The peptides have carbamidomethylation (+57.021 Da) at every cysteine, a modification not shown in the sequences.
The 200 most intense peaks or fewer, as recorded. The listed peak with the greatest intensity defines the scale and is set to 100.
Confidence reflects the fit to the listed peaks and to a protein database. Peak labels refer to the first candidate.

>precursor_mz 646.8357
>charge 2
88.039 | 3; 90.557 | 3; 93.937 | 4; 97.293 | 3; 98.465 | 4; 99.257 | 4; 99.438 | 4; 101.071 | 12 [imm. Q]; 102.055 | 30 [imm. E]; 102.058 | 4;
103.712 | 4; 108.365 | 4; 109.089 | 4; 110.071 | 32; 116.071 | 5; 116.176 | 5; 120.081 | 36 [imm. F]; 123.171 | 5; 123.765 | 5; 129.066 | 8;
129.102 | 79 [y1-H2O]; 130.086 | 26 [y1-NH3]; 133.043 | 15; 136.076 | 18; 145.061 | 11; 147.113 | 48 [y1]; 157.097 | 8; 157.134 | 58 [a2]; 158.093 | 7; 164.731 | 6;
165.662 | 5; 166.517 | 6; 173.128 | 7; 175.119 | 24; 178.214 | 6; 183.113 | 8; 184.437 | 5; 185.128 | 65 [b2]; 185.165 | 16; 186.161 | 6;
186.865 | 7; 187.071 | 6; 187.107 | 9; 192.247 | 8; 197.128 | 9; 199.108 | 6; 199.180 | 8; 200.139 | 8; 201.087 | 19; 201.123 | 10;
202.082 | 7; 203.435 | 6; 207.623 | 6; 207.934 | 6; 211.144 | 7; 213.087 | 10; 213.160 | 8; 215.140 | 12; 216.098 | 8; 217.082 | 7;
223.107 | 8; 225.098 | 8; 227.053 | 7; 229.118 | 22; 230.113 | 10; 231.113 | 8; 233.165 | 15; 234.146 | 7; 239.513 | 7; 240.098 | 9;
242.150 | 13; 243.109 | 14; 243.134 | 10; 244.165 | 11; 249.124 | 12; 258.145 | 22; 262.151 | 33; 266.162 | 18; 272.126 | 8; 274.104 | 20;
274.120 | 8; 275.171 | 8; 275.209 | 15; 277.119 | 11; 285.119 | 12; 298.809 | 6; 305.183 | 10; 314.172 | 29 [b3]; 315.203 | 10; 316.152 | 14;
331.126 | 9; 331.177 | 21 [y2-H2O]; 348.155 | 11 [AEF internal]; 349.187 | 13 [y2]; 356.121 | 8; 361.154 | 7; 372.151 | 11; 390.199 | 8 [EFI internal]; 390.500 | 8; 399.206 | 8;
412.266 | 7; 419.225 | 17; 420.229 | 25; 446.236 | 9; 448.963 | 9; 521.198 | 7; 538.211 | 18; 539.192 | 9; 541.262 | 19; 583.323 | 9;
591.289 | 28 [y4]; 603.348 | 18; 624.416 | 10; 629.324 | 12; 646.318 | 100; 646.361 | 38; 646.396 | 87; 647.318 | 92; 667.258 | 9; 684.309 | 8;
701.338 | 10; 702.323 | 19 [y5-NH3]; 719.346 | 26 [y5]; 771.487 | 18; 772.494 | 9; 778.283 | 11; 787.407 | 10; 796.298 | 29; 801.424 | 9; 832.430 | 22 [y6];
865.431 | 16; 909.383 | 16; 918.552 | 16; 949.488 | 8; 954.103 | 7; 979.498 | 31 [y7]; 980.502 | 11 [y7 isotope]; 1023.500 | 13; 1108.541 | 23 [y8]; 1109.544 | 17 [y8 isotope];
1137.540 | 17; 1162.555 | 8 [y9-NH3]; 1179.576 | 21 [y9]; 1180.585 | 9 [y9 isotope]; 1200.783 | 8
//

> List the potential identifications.
IAEFIQNQW[+15.9949]K (99%)

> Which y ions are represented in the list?
y1, y2, y4, y5, y6, y7, y8 and y9.

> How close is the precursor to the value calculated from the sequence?
Calculated m/z 646.8353 implies an error of +0.6 ppm.

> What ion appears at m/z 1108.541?
Ion: y8. m/z: 1108.541. Corresponds to the last 8 residues (EFIQNQWK), charge 1+.